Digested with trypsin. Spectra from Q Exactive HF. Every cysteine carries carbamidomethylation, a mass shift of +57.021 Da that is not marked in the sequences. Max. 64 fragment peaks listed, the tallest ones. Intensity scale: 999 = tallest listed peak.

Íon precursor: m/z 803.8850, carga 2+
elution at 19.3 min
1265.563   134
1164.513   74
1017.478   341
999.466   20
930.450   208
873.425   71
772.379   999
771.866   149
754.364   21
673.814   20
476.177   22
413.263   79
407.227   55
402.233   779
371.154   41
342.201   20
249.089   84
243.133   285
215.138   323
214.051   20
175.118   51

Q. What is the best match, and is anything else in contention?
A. EIVTM(+15.99)SGTPGTDPSAK - 99%

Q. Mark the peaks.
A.
  772.379 y8
  402.233 y4
  1017.478 y11
  215.138 a2
  243.133 b2
  930.450 y10
  1265.563 y13
  249.089 internal TM(+15.99)
  1164.513 y12
  873.425 y9
  371.154 internal PGTD
  754.364 y8-H2O
  342.201 b3
  999.466 y11-H2O
  673.814 y14-H2O²⁺

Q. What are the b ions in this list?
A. b2 and b3.

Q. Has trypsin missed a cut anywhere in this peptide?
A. Zero missed sites.

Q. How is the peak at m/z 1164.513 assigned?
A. The ion y12 gives the peak at m/z 1164.513; it corresponds to the last 12 residues (MSGTPGTDPSAK), charge 1+.